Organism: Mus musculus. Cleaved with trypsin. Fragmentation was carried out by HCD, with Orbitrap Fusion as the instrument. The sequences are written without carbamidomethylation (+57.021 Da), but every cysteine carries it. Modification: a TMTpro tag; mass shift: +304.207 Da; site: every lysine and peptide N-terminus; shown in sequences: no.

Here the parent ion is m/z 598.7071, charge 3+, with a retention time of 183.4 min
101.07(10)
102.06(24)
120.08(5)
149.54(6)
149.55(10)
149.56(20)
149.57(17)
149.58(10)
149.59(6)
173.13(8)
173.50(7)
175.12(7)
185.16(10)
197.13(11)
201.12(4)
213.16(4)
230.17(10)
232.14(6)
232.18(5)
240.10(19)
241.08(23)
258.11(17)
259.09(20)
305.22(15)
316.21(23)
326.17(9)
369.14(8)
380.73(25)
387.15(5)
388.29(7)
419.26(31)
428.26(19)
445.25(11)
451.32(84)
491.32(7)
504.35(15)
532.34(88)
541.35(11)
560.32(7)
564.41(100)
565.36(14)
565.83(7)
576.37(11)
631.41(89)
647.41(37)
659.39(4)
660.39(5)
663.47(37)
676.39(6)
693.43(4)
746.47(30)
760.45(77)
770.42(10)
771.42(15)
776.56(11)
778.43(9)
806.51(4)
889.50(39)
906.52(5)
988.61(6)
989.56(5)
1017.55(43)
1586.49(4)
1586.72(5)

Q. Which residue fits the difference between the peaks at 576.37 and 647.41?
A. The spacing comes out at 71.04. That corresponds to alanine (A), residue mass 71.04.

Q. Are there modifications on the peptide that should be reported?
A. No modifications to list.

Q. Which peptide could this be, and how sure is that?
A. TGLAVLELQNK
Reliability: fairly confident, 95%

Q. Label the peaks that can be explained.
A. 101.07 is imm Q, 102.06 is imm E, 305.22 is tag ion, 451.32 is y1, 565.36 is y2, 576.37 is b3, 647.41 is b4, 676.39 is y3-NH3, 693.43 is y3, 746.47 is b5, 806.51 is y4, 988.61 is b7
Apparently also in the isolation window: NIVEEQLVLK, charge 3, m/z 598.37; its peaks: 532.34 is b2, 564.41 is y2, 631.41 is b3, 663.47 is y3, 760.45 is b4, 776.56 is y4, 889.50 is b5, 1017.55 is b6